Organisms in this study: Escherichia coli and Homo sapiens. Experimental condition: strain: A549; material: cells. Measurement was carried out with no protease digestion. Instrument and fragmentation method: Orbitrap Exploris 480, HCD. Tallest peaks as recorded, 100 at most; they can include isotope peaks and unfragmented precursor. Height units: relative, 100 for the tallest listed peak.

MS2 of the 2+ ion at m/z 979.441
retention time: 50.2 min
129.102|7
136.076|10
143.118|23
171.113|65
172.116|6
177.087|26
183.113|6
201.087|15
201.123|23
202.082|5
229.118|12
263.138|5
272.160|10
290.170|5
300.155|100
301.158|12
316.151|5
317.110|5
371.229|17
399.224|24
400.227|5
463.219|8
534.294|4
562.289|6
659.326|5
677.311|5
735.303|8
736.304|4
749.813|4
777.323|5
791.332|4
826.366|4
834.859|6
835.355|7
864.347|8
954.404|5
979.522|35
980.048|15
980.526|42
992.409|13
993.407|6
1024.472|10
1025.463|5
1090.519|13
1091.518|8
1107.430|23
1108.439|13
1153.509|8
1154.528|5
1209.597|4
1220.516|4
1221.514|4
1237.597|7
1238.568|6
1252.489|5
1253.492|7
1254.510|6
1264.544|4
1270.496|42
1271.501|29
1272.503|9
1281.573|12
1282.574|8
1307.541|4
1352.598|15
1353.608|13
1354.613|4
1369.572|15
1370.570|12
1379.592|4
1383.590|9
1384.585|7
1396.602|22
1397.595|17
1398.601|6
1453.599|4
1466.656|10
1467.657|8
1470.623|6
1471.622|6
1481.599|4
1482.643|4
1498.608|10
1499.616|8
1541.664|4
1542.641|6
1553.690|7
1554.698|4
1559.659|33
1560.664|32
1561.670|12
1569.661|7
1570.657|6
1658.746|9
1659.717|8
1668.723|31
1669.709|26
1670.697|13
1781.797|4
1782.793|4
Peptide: VAEVYDQERFDNSDLSA (confidence 0.99)
Modified residues: none | Matched intensity: 61% | Cleavages seen: 14 of 16 | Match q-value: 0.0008 | Source protein: Poly(U)-binding-splicing factor PUF60 (PUF60, Q9UHX1) | Species: Homo sapiens | Measured neutral mass: 1956.867 Da
Annotation: 136.076 = imm(Y), 143.118 = a2, 171.113 = b2, 172.116 = b2 isotope, 177.087 = y2, 183.113 = internal LS-H2O, 201.087 = internal AE, 201.123 = internal LS, 202.082 = internal NS, 229.118 = internal EV, 263.138 = internal VY, 272.160 = a3, 290.170 = y3, 300.155 = b3, 301.158 = b3 isotope, 316.151 = internal SDL, 317.110 = internal DNS, 371.229 = a4, 399.224 = b4, 400.227 = b4 isotope, 463.219 = internal AEVY, 534.294 = a5, 562.289 = b5, 677.311 = b6, 834.859 = b14²⁺, 835.355 = b14²⁺ isotope, 1024.472 = y9, 1090.519 = b9, 1091.518 = b9 isotope, 1153.509 = y10, 1209.597 = a10, 1237.597 = b10, 1264.544 = y11-NH3, 1281.573 = y11, 1282.574 = y11 isotope, 1352.598 = b11, 1353.608 = b11 isotope, 1354.613 = b11 2nd isotope, 1396.602 = y12, 1397.595 = y12 isotope, 1398.601 = y12 2nd isotope, 1466.656 = b12, 1467.657 = b12 isotope, 1541.664 = y13-H2O, 1542.641 = y13-NH3, 1553.690 = b13, 1554.698 = b13 isotope, 1559.659 = y13, 1560.664 = y13 isotope, 1561.670 = y13 2nd isotope, 1658.746 = y14, 1668.723 = b14, 1781.797 = b15, 1782.793 = b15 isotope